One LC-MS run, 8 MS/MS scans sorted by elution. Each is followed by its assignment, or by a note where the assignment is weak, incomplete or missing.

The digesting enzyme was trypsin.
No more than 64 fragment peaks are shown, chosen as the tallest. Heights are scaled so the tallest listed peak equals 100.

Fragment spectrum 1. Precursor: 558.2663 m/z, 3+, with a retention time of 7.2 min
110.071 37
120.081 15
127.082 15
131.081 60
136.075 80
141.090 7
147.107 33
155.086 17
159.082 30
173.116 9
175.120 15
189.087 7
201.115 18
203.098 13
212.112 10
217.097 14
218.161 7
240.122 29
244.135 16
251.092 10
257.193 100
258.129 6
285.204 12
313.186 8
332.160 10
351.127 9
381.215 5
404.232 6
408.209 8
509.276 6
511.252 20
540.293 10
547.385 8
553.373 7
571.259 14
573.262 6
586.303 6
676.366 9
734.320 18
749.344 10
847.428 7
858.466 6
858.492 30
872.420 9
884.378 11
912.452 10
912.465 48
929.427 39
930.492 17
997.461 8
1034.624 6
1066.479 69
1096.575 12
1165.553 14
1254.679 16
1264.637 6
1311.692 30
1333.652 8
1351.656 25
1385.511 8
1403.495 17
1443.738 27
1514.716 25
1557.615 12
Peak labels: imm. H at 110.071, a2 at 131.081, imm. Y at 136.075, y3 at 381.215, y14-NH3++ at 749.344, y9 at 929.427, y10 at 1066.479, y11 at 1165.553, y13-H2O at 1333.652, y13 at 1351.656, y14 at 1514.716
Proposed sequence: SAYSVVHGDTSSTYAK (toss-up)
Measured neutral mass: 1671.777 Da

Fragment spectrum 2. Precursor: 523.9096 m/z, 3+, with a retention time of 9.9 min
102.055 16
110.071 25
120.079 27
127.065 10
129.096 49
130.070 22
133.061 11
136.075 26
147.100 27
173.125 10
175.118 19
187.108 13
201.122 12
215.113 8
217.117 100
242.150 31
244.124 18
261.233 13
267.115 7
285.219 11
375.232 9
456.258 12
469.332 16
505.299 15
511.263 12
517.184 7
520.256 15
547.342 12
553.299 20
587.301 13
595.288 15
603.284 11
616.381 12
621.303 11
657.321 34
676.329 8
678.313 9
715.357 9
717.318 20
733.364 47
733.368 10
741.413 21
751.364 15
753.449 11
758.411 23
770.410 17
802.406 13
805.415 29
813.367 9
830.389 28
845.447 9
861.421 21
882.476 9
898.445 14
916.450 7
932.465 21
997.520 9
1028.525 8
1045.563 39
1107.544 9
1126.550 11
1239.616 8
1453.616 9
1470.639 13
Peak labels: none made
Proposed sequence: none found
Measured neutral mass: 1568.707 Da

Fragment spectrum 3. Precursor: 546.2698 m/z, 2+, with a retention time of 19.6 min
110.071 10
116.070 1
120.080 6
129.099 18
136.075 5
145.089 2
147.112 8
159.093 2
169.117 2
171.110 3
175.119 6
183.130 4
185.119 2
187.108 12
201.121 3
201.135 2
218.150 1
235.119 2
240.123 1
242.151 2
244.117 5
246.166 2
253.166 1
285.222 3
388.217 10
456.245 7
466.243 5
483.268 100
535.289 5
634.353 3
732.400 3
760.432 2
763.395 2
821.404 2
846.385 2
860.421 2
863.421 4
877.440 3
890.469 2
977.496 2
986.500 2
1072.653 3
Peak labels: imm. F at 120.080, y1 at 147.112, a2 at 187.108, y4 at 388.217, y5 at 535.289, y6 at 634.353, y7 at 763.395, y8-NH3 at 860.421, y8 at 877.440
Proposed sequence: DVNEVFPGSK (very likely)
Share of listed intensity explained: 19%; Measured neutral mass: 1090.525 Da; Residues the ladder does not order: D1-V2, P7-S9

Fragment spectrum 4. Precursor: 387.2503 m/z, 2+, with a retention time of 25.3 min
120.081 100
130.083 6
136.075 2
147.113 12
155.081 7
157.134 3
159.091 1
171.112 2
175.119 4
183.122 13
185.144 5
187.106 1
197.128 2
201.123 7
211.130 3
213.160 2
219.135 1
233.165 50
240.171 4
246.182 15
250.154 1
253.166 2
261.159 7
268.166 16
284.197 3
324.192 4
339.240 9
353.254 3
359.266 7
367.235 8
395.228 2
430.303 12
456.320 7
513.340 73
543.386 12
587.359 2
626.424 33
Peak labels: imm. F at 120.081, y1 at 147.113, internal GP at 155.081, internal LG at 171.112, internal IV at 213.160, a2 at 233.165, y2 at 246.182, b2 at 261.159, internal LGP at 268.166, y3 at 359.266, internal GPIV at 367.235, y4 at 456.320, y5 at 513.340, y6 at 626.424
Proposed sequence: FLGPIVK (very likely)
Share of listed intensity explained: 77%; Measured neutral mass: 772.486 Da; Residues the ladder does not order: none

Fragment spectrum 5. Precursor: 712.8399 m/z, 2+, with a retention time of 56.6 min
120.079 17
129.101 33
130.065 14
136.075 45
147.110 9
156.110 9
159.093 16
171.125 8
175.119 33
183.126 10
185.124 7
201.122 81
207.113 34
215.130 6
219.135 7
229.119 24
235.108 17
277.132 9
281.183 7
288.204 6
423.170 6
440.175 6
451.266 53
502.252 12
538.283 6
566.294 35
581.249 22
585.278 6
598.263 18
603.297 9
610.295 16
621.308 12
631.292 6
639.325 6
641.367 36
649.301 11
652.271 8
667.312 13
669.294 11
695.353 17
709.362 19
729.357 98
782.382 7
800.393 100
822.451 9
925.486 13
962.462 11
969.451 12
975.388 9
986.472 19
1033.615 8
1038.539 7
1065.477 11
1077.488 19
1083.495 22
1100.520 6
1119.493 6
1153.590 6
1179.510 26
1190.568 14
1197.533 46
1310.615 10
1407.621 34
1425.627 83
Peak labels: imm. F at 120.079, y1-H2O at 129.101, imm. Y at 136.075, a2 at 207.113, b2 at 235.108, y4 at 538.283, y6-NH3 at 782.382, y7 at 962.462, y8 at 1077.488, y9 at 1190.568
Proposed sequence: AYLDYFNYLDK (likely)
Measured neutral mass: 1423.665 Da

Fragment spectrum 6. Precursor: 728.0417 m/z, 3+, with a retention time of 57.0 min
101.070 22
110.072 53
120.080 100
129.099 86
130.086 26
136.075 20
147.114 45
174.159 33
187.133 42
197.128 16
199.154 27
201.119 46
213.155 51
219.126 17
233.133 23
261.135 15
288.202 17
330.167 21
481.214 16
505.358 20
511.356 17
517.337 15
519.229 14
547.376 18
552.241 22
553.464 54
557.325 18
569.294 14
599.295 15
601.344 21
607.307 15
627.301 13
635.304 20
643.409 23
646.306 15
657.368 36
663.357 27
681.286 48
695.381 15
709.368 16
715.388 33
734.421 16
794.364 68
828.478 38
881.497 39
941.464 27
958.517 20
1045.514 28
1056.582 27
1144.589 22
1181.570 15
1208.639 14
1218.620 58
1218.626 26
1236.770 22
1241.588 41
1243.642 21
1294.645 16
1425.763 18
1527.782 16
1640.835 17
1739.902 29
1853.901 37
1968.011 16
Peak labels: imm. Q at 101.070, imm. H at 110.072, imm. F at 120.080, y1-NH3 at 130.086, y1 at 147.114, b5 at 552.241, y5 at 601.344, b6 at 681.286, y6 at 715.388, b7 at 794.364, y7 at 828.478, y9 at 1056.582
Proposed sequence: DIDHAELFGQDLLNHGFIK (very likely)
Share of listed intensity explained: 28%; Measured neutral mass: 2181.103 Da; Residues the ladder does not order: D1-A5, F8-Q10, D11-L12, H15-I18

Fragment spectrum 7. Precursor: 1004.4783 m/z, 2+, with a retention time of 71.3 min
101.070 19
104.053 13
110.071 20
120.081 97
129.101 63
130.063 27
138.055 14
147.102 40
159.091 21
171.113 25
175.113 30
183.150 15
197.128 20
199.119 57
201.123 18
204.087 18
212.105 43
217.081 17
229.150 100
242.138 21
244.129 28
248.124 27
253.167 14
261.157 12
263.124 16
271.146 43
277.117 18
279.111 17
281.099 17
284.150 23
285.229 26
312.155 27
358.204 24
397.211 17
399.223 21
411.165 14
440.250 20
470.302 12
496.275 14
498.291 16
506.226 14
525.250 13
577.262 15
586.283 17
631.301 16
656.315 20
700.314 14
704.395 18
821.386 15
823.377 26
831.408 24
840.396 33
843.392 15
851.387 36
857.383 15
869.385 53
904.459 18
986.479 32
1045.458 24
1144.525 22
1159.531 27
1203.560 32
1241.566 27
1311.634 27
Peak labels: none made
Proposed sequence: no reliable match
Measured neutral mass: 2006.942 Da

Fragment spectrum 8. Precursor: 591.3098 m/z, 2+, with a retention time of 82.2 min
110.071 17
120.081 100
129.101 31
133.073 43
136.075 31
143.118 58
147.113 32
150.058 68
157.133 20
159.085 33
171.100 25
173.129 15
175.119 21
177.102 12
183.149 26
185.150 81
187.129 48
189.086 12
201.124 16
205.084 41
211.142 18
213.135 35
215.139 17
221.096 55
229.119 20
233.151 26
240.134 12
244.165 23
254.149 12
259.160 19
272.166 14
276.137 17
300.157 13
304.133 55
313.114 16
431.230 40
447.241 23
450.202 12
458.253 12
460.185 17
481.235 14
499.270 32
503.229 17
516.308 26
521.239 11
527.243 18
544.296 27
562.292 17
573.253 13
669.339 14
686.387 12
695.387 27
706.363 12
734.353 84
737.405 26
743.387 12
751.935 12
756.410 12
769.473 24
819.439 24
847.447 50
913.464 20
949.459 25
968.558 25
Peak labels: none made
Proposed sequence: unidentified
Measured neutral mass: 1180.605 Da